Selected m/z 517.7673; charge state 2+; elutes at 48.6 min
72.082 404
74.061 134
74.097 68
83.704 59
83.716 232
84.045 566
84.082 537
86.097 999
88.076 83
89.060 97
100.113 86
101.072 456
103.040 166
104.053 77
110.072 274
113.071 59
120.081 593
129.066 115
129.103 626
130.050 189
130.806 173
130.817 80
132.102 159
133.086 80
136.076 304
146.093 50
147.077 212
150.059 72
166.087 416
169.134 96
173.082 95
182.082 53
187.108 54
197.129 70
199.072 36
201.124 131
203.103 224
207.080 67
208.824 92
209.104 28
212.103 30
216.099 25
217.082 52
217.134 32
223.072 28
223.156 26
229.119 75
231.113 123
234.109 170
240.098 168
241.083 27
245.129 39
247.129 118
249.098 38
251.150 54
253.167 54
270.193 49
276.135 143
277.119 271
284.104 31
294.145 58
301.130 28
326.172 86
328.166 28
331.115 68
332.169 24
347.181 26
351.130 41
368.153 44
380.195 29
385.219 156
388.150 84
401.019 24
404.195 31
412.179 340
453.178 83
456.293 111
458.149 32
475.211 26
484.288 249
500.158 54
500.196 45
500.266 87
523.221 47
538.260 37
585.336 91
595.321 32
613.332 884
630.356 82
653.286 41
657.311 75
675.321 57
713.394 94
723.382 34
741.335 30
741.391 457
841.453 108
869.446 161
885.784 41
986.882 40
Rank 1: IRDVEQQF, 99%
PTMs: none
Monoisotopic mass: 1033.5193 Da
Cleavages seen: 6 of 7
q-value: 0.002
Organism: Homo sapiens
Interpreted peaks:
72.082  V immonium
84.045  E-H2O immonium
86.097  L/I immonium
101.072  Q immonium
120.081  F immonium
166.087  y1
253.167  b2-NH3
270.193  b2
276.135  y2-H2O
277.119  y2-NH3
294.145  y2
385.219  b3
404.195  y3-H2O
456.293  a4
484.288  b4
585.336  a5
595.321  b5-H2O
613.332  b5
713.394  a6
723.382  b6-H2O
741.391  b6
841.453  a7
869.446  b7

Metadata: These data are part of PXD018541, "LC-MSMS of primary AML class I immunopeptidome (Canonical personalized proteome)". Derived from Homo sapiens. The sample: material: leukemic blasts; clinical group: acute myeloid leukemia; extract: MHC class I peptides. Take into account that no protease digestion was applied to these peptides. The instrument was Q Exactive HF.